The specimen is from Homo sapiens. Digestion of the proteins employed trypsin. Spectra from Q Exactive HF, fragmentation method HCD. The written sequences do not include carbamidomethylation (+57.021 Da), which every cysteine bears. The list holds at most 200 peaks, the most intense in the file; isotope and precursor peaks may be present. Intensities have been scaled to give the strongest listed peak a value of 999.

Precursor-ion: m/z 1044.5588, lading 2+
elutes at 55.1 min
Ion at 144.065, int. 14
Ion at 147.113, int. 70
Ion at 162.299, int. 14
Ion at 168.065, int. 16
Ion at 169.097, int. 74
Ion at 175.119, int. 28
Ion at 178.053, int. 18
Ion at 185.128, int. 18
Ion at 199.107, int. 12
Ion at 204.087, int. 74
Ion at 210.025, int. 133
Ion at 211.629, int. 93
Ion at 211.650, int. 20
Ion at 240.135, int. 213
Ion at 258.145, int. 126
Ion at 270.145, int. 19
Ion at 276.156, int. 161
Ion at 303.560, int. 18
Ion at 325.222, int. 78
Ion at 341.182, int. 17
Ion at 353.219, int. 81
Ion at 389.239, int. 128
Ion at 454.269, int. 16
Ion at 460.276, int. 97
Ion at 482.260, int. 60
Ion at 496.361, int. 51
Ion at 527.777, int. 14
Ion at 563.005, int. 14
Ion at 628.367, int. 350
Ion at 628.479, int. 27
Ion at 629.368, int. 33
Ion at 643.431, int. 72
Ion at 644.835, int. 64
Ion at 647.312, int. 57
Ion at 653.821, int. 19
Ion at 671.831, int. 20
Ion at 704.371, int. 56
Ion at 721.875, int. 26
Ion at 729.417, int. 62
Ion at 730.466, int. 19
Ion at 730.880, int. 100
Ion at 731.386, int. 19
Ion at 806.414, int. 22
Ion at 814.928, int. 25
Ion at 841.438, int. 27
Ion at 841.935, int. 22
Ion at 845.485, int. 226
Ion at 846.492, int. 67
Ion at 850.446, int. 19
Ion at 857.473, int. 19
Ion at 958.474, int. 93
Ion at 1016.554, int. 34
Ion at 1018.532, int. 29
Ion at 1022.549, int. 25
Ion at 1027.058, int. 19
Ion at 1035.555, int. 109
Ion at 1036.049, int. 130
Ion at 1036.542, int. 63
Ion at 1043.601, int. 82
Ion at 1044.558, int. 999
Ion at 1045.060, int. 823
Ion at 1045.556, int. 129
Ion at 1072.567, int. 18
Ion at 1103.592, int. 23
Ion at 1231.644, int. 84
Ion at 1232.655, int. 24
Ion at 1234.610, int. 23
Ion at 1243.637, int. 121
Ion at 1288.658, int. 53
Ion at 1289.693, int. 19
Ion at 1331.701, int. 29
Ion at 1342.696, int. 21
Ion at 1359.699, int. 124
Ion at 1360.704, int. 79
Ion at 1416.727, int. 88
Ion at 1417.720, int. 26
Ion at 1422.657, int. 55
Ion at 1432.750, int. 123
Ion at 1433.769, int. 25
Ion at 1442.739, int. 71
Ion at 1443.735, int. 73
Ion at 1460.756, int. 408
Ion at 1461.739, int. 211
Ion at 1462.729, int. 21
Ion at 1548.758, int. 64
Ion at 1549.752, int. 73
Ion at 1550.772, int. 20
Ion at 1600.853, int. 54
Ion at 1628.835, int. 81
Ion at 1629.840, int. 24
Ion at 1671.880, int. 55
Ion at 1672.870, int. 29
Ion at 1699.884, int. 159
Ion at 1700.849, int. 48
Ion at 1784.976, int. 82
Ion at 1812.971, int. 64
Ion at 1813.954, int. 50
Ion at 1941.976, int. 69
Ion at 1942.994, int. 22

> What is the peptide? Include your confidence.
* RLLLFSDGNSQGATPAAIEK	almost certain, 99%

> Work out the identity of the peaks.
[(147.113, "y1+"), (169.097, "internal-PA"), (185.128, "internal-AI"), (199.107, "internal-TP"), (240.135, "internal-PAA"), (258.145, "y2-H2O+"), (270.145, "internal-ATP"), (276.156, "y2+"), (341.182, "internal-ATPA"), (353.219, "internal-PAAI"), (389.239, "y3+"), (460.276, "y4+"), (482.260, "internal-PAAIE"), (496.361, "b4+"), (527.777, "y11-H2O++"), (628.367, "y6+"), (629.368, "y6+ 13C"), (643.431, "b5+"), (644.835, "b12++"), (671.831, "b13-NH3++"), (721.875, "b14-H2O++"), (729.417, "y7+"), (730.466, "b6+"), (730.880, "b14++"), (731.386, "b14++ 13C"), (806.414, "b16-NH3++"), (814.928, "b16++"), (841.438, "b17-H2O++"), (841.935, "b17-H2O++ 13C"), (845.485, "b7+"), (846.492, "b7+ 13C"), (850.446, "b17++"), (857.473, "y9+"), (1016.554, "b9+"), (1035.555, "precursor-H2O++"), (1036.049, "precursor-H2O++ 13C"), (1036.542, "precursor-H2O++ 13C2"), (1044.558, "precursor++"), (1045.060, "precursor++ 13C"), (1045.556, "precursor++ 13C2"), (1072.567, "y11+"), (1103.592, "b10+"), (1231.644, "b11+"), (1232.655, "b11+ 13C"), (1243.637, "y13+"), (1288.658, "b12+"), (1331.701, "a13+"), (1342.696, "b13-NH3+"), (1359.699, "b13+"), (1360.704, "b13+ 13C"), (1432.750, "a14+"), (1442.739, "b14-H2O+"), (1443.735, "b14-NH3+"), (1460.756, "b14+"), (1600.853, "a16+"), (1628.835, "b16+"), (1629.840, "b16+ 13C"), (1671.880, "a17+"), (1672.870, "a17+ 13C"), (1699.884, "b17+"), (1784.976, "a18+"), (1812.971, "b18+"), (1941.976, "b19+"), (1942.994, "b19+ 13C")]

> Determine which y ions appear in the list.
y1, y2, y3, y4, y6, y7, y9, y11 and y13.

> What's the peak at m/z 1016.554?
That's b9+ at m/z 1016.554, in other words the first 9 residues (RLLLFSDGN), charge 1+.

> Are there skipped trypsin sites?
1, on the C-terminal side of R1.